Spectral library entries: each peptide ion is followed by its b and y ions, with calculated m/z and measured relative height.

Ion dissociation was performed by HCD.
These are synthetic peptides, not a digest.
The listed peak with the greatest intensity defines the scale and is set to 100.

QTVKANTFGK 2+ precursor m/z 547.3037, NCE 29
147.113[57.9%](y1) 204.134[94.7%](y2) 230.114[31.6%](b2) 351.203[26.3%](y3) 383.216[36.8%](y7(2+)) 432.751[21.1%](y8(2+)) 452.250[15.8%](y4) 474.251[5.3%](b9(2+)) 483.274[26.3%](y9(2+)) 566.293[26.3%](y5)
637.330[100.0%](y6) 765.425[84.2%](y7) 864.494[79.0%](y8) 965.541[10.5%](y9)

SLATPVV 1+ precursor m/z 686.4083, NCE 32
201.123[23.0%](b2) 217.155[8.0%](y2) 272.160[26.0%](b3) 314.207[100.0%](y3) 373.208[14.0%](b4) 415.255[14.0%](y4) 470.261[2.0%](b5) 569.329[2.0%](b6)

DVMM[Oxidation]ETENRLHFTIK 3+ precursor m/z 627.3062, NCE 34
147.113[76.2%](y1) 215.103[100.0%](b2) 260.197[38.1%](y2) 346.143[19.0%](b3) 361.245[38.1%](y3) 508.313[23.8%](y4) 514.804[14.3%](y8(2+)) 579.325[9.5%](y9(2+)) 629.849[28.6%](y10(2+)) 645.372[9.5%](y5)
694.370[57.1%](y11(2+)) 767.888[57.1%](y12(2+)) 833.408[52.4%](y13(2+))

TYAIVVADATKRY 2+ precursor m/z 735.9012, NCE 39
265.118[100.0%](b2) 336.155[77.0%](b3) 338.182[5.0%](y2) 412.717[1.0%](y7(2+)) 449.239[9.0%](b4) 462.251[1.0%](y8(2+)) 466.277[3.0%](y3) 567.325[2.0%](y4) 638.362[26.0%](y5) 753.389[5.0%](y6)
824.426[13.0%](y7) 923.495[17.0%](y8) 1005.525[1.0%](b10) 1022.563[16.0%](y9) 1135.647[4.0%](y10) 1206.684[6.0%](y11)

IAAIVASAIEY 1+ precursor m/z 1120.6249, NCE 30
185.128[21.0%](b2) 256.166[100.0%](b3) 369.250[53.0%](b4) 468.318[33.0%](b5) 539.355[24.0%](b6) 626.387[37.0%](b7) 697.424[41.0%](b8)

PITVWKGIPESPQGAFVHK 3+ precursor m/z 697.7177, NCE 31
147.113[15.9%](y1) 211.144[72.7%](b2) 284.172[40.9%](y2) 312.192[38.6%](b3) 383.240[9.1%](y3) 411.260[20.5%](b4) 442.243[100.0%](y8(2+)) 485.759[29.5%](y9(2+)) 530.309[9.1%](y4) 597.340[9.1%](b5)
598.807[56.8%](y11(2+)) 655.349[6.8%](y12(2+)) 658.367[54.5%](y6) 725.434[9.1%](b6) 747.907[15.9%](y14(2+)) 782.456[25.0%](b7) 786.426[15.9%](y7) 840.946[22.7%](y15(2+)) 883.478[86.4%](y8) 890.481[20.5%](y16(2+))
895.540[61.4%](b8) 941.005[63.6%](y17(2+)) 970.510[43.2%](y9) 997.547[9.1%](y18(2+)) 1196.606[90.9%](y11) 1208.667[20.5%](b11) 1366.711[22.7%](y13)

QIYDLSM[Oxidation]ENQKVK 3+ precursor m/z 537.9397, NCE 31
147.113[43.0%](y1) 242.150[10.0%](b2) 246.181[16.0%](y2) 374.276[9.0%](y3) 446.731[15.0%](y7(2+)) 490.247[60.0%](y8(2+)) 502.335[7.0%](y4) 546.790[78.0%](y9(2+)) 604.303[87.0%](y10(2+)) 685.835[100.0%](y11(2+))
742.377[8.0%](y12(2+)) 745.420[32.0%](y6) 892.456[16.0%](y7) 979.488[22.0%](y8) 1092.572[2.0%](y9)

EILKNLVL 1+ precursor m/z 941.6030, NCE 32
231.170[37.8%](y2) 243.134[88.9%](b2) 356.218[53.3%](b3) 484.313[28.9%](b4) 586.392[53.3%](y5) 598.356[93.3%](b5) 699.476[20.0%](y6) 711.440[100.0%](b6) 810.508[51.1%](b7)

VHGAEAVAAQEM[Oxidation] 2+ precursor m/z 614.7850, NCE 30
166.053[98.8%](y1) 237.135[22.2%](b2) 294.156[7.4%](b3) 295.096[66.7%](y2) 332.674[3.7%](b7(2+)) 365.193[11.1%](b4) 368.193[22.2%](b8(2+)) 403.711[14.8%](b9(2+)) 423.154[22.2%](y3) 467.741[1.2%](b10(2+))
494.192[9.9%](y4) 494.236[12.3%](b5) 532.262[4.9%](b11(2+)) 565.273[64.2%](b6) 664.341[100.0%](b7) 735.378[92.6%](b8) 806.416[69.1%](b9) 934.474[44.4%](b10) 1063.517[23.5%](b11)

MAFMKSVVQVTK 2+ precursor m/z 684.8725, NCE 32
147.113[75.9%](y1) 203.085[55.2%](b2) 248.160[79.3%](y2) 347.229[27.6%](y3) 350.153[100.0%](b3) 398.198[3.4%](b7(2+)) 444.779[13.8%](y8(2+)) 475.287[17.2%](y4) 481.194[13.8%](b4) 510.300[13.8%](y9(2+))
511.762[6.9%](b9(2+)) 574.356[20.7%](y5) 583.834[41.4%](y10(2+)) 609.289[6.9%](b5) 611.820[6.9%](b11(2+)) 619.352[24.1%](y11(2+)) 673.424[10.3%](y6) 696.321[10.3%](b6) 760.456[75.9%](y7) 795.389[6.9%](b7)
888.551[51.7%](y8) 894.458[17.2%](b8) 1019.592[27.6%](y9) 1022.516[17.2%](b9) 1121.585[13.8%](b10) 1166.660[10.3%](y10) 1222.632[3.4%](b11) 1237.697[6.9%](y11)

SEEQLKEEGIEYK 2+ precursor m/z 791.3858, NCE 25
147.113[21.0%](y1) 217.082[21.0%](b2) 310.176[100.0%](y2) 346.124[24.0%](b3) 439.219[25.0%](y3) 474.183[42.0%](b4) 587.267[26.0%](b5) 609.324[15.0%](y5) 618.827[16.0%](y10(2+)) 683.348[43.0%](y11(2+))
867.409[51.0%](y7) 973.447[18.0%](b8) 995.504[63.0%](y8) 1143.553[17.0%](b10) 1236.647[13.0%](y10) 1272.595[54.0%](b11)